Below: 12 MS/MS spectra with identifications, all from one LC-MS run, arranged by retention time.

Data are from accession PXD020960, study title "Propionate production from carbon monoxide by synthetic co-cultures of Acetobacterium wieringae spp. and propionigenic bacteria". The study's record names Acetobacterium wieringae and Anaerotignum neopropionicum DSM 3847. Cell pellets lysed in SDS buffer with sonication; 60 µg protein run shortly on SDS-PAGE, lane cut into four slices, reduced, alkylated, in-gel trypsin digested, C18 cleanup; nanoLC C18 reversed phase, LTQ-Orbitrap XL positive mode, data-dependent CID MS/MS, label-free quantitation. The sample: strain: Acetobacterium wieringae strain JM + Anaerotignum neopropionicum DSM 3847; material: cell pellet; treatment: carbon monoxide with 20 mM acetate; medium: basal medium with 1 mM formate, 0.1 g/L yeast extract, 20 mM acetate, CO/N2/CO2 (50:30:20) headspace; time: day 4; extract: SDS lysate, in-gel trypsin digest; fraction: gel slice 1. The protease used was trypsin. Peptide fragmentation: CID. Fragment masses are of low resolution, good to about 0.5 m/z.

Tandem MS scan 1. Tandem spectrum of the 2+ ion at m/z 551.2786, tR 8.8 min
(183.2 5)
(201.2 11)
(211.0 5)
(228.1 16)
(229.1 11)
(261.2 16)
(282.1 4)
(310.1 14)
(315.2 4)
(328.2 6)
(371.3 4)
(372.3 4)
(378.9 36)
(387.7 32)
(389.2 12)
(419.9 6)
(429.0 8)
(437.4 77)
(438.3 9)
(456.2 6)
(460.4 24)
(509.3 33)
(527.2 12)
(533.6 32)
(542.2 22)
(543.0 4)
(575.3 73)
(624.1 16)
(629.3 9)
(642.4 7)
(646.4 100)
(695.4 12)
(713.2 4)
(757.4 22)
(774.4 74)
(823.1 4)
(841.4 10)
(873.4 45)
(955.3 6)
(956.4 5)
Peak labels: y2 +NK 261.2; y3 +Q 389.2; y4 +A 460.4; y5 +D 575.3; y6 +A 646.4; y7 +Q 774.4; y7++ 387.7; y8 +V 873.4; y8++ 437.4; b3 +EVV 328.2; b4 +Q 456.2; b5 +A 527.2; b6 +D 642.4; b7 +A 713.2; b8 +Q 841.4; y3-H2O 371.3; y3-NH3 372.3; y6-NH3 629.3; y7-NH3 757.4; y7-H2O++ 378.9; b2-H2O 211.0; b3-H2O 310.1; b5-H2O 509.3; b7-H2O 695.4; a2 201.2; precursor-H2O++ 542.2
Assignment: EVVQADAQNK
Posterior probability: 99%

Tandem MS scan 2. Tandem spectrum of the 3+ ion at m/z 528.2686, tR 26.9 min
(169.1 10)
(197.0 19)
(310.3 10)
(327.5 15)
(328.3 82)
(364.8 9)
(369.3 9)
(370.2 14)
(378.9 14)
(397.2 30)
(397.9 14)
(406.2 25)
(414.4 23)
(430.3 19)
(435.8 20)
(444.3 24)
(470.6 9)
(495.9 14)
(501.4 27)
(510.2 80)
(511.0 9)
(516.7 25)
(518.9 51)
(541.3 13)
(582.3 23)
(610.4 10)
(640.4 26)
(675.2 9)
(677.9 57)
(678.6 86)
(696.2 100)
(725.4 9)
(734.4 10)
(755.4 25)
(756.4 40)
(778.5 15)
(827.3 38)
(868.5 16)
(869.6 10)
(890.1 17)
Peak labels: y5 582.3; y6 +N 696.2; y7 +M 827.3; y7++ 414.4; y8++ +L 470.6; b7 756.4; b7++ 378.9; b8++ +M 444.3; b9++ +N 501.4; y9-H2O++ 518.9; b12++ or y12-H2O++ 675.2
Assignment: SKELANLMNSNFSK
Posterior probability: 90%

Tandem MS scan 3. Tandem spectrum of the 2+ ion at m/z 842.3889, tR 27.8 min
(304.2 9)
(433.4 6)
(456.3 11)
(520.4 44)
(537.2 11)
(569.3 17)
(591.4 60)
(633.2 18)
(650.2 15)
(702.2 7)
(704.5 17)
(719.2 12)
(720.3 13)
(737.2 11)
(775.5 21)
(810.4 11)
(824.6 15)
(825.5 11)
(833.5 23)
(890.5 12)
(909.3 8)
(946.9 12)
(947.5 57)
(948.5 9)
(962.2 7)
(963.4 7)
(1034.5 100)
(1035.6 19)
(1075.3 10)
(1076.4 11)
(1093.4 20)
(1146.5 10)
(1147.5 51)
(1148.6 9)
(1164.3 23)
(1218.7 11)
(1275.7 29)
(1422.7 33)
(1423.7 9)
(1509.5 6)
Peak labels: y2 +ER 304.2; y3 +E 433.4; y4 +S 520.4; y5 +A 591.4; y6 +I 704.5; y7 +A 775.5; y8 +D 890.5; y9 +G 947.5; y10 +S 1034.5; y11 +L 1147.5; y12 +A 1218.7; y13 +G 1275.7; y14 +F 1422.7; b5 537.2; b6 +L 650.2; b7 +S 737.2; b9 +GD 909.3; b11 +AI 1093.4; b12 +A 1164.3; b15 +SEE 1509.5; b6-NH3 633.2; b7-H2O 719.2; b7-NH3 720.3; b10-H2O 962.2; b10-NH3 963.4; b11-NH3 1076.4; b12-H2O 1146.5; precursor-H2O++ 833.5; y9 isotope 948.5; y10 isotope 1035.6; y11 isotope 1148.6; y14 isotope 1423.7
Assignment: NM(ox)FGALSGDAIASEER
Posterior probability: 99%

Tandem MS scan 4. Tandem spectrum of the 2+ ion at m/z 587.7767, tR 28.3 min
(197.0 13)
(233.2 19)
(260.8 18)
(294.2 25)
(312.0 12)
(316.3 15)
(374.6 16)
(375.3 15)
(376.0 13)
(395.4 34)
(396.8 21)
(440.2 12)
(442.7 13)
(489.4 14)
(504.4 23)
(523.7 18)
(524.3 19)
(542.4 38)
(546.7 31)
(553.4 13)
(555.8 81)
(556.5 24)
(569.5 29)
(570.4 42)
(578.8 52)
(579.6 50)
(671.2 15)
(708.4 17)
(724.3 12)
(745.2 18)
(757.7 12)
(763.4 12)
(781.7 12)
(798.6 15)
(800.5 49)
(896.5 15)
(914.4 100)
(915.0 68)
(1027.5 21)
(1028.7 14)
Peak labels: y2 +FK 294.2; y3 +T 395.4; y4 +F 542.4; y5 +E 671.2; y6 +E 800.5; y7 +N 914.4; y8 +L 1027.5; b3 +M(ox)LN 375.3; b4 +E 504.4; y4-H2O 524.3; y7-H2O 896.5; b6-NH3 763.4; a2 233.2; precursor-H2O++ 578.8
Assignment: M(ox)LNEEFTFK
Posterior probability: 99%

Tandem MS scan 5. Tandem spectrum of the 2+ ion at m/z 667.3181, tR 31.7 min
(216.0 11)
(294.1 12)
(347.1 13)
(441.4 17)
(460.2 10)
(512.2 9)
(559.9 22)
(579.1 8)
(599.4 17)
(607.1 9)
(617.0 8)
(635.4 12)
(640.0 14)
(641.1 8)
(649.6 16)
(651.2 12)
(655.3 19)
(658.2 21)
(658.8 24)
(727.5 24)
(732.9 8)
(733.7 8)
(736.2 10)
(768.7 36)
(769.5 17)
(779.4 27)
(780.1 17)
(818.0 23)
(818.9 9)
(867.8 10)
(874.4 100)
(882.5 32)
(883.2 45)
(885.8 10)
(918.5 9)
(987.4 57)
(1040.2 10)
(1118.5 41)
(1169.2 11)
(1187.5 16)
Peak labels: y2 +FK 294.1; y4 +AF 512.2; y5 +S 599.4; y7 +M(ox)Q 874.4; y8 +I 987.4; y9 +M 1118.5; y9++ 559.9; y10++ +N 617.0; b2 +TN 216.0; b3 +M 347.1; b4 +I 460.2; b5 +M(ox) 607.1; b10 1187.5; precursor-H2O++ 658.2
Assignment: TNMIM(ox)QSAFFK
Posterior probability: 99%

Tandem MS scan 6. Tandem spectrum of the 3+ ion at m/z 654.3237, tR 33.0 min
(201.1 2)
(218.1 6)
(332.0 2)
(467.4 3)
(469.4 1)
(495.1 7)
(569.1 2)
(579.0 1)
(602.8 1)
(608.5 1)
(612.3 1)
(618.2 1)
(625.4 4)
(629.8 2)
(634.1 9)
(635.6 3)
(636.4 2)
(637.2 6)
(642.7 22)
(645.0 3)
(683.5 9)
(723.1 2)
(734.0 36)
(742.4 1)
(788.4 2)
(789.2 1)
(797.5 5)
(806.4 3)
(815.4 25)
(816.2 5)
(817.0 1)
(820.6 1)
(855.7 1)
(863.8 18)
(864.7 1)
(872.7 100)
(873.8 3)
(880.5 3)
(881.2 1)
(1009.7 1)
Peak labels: y8 797.5; y12++ 634.1; y13++ +V 683.5; y14++ +T 734.0; y17+++ +C(cam)NY 635.6; b4 495.1; y2-NH3 201.1; y15++ or b15++ 815.4; y16++ or b16++ 872.7
Assignment: GC(cam)NYTVEQLVTAGVHNAK
Posterior probability: 99%

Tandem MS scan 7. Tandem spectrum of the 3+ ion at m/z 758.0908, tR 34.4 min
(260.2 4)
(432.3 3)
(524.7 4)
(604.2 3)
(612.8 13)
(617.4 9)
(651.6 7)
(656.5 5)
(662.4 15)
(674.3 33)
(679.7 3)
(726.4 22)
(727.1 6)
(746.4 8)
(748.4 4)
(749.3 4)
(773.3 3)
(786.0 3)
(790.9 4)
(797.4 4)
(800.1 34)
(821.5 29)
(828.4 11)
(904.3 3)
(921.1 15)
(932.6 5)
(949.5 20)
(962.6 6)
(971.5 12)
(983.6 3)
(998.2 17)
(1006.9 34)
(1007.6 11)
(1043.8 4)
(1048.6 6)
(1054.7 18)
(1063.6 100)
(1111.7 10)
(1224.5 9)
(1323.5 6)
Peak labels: y2 +IK 260.2; y4 +TA 432.3; y6 +GQ 617.4; y7 +G 674.3; y8 +F 821.5; y9 +Q 949.5; y10 +V 1048.6; y10++ 524.7; y20++ 1043.8; b7 773.3; b9 +PI 983.6; b11 +GA 1111.7; b12 +I 1224.5; b12++ 612.8; b13++ +V 662.4; b14++ +Q 726.4; b15++ +F 800.1; b16++ +G 828.4; b18++ +GQ 921.1; b19++ +T 971.5; b20++ +A 1006.9; b21++ +I 1063.6; y9-NH3 932.6; b15-H2O++ 790.9; b19-H2O++ 962.6; b20-H2O++ 998.2; b21-H2O++ 1054.7
Assignment: SVVETEKPIGAIVQFGGQTAIK
Posterior probability: 99%

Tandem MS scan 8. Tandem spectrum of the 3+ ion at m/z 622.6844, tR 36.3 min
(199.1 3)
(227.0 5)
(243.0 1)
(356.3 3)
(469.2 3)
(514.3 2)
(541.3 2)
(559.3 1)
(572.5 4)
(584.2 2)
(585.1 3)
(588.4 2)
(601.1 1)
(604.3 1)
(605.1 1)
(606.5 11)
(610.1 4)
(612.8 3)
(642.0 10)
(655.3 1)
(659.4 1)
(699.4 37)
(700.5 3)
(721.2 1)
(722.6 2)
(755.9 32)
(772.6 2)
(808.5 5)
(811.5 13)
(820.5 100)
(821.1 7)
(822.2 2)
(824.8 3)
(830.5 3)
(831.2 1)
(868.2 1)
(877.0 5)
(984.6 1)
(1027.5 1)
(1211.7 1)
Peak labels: y10 1211.7; y10++ 606.5; y11++ +A 642.0; y12++ +D 699.4; y13++ +L 755.9; y14++ +E 820.5; y15++ +L 877.0; y15+++ 585.1; b2 +LL 227.0; b3 +E 356.3; b4 +L 469.2; y14-H2O++ 811.5; a2 199.1
Assignment: LLELDAPDIIVQNEKR
Posterior probability: 90%

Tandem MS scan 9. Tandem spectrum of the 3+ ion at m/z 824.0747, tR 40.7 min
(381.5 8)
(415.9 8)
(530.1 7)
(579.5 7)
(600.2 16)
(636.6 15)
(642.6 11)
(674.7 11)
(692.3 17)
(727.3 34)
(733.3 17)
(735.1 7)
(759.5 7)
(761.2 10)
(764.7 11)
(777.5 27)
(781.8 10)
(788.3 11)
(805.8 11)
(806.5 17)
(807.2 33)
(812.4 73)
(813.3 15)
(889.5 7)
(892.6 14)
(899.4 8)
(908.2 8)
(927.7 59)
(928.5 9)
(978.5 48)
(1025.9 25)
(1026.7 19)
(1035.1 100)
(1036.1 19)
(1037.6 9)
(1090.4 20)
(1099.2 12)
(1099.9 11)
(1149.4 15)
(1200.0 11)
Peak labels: y9++ 579.5; y11++ +LI 692.3; y13++ +GI 777.5; y17++ 927.7; y18++ +T 978.5; y19++ +N 1035.1; y20++ +Q 1099.2; y20+++ 733.3; b6-NH3 600.2; a10 889.5
Assignment: GSEQNTGDGAGILIQIPHQFMEK
Posterior probability: 90%

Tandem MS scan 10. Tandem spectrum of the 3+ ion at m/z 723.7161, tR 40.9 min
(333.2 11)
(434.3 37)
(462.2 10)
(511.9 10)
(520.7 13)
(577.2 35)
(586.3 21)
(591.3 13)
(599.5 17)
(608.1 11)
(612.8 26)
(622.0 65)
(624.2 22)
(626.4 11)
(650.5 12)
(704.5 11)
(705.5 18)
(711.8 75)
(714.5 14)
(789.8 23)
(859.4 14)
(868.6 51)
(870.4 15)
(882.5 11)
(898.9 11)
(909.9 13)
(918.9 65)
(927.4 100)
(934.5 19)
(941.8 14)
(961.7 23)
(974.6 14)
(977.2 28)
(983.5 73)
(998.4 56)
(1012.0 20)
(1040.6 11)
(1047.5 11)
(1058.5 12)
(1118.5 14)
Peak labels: y3 +EGK 333.2; y4 +T 434.3; y7 +C(cam)YI 870.4; y8 +G 927.4; y9 +A 998.4; b6 714.5; b10 1058.5; b11++ +I 586.3; b12++ +A 622.0; b13++ +G 650.5; b16++ +C(cam)YI 868.6; b17++ +T 918.9; b18++ +E 983.5; y12-H2O++ 626.4; b5-H2O 599.5; b8-H2O 882.5; b10-H2O 1040.6; b12-H2O++ 612.8; b18-H2O++ 974.6
Assignment: EVFKIPSVGTIAGC(cam)YITEGK
Posterior probability: 90%

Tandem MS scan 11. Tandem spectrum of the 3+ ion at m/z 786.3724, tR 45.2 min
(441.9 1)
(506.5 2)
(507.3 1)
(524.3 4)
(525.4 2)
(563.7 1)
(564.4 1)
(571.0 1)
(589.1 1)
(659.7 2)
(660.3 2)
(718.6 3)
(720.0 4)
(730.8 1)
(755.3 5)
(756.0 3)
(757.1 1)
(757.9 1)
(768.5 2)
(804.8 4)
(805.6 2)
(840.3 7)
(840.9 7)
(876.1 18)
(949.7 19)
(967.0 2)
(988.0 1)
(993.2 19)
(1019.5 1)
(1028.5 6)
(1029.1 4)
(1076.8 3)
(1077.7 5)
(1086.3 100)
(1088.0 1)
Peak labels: y12++ 720.0; y13++ +A 755.3; y14++ +V 804.8; y15++ +A 840.3; y16++ +A 876.1; y17++ +F 949.7; y18++ +S 993.2; y19++ +A 1028.5; y20++ +D 1086.3
Assignment: SVDASFAAVADEWIATM(ox)KDGEK
Posterior probability: 90%

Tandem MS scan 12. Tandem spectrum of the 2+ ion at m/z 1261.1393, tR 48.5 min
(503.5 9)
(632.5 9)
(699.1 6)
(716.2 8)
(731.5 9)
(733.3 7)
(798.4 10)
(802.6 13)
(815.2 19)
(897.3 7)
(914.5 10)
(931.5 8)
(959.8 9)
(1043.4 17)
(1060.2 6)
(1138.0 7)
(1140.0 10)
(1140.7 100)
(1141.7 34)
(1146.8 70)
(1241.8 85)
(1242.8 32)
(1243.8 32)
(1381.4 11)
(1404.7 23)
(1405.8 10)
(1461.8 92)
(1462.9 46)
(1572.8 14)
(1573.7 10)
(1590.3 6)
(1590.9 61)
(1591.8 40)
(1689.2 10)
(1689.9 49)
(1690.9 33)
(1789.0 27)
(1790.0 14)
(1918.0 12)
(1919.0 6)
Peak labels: y5 632.5; y7 +AV 802.6; y10 +PLQ 1140.7; y11 +T 1241.8; y12 +Y 1404.7; y13 +G 1461.8; y14 +E 1590.9; y15 +V 1689.9; y16 +V 1789.0; y17 +E 1918.0; y17++ 959.8; y20++ +NFL 1146.8; b6 733.3; b8 +VV 931.5; y14-H2O 1572.8; b6-NH3 716.2; b8-NH3 914.5; b9-NH3 1043.4; y6 or y13++ 731.5; y10 isotope 1141.7; y11 isotope 1242.8; y12 isotope 1405.8; y13 isotope 1462.9; y14-H2O isotope 1573.7; y15 isotope 1690.9; y16 isotope 1790.0; y17 isotope 1919.0
Assignment: NDNFLEVVEGYTPLQAVEEAKR
Posterior probability: 99%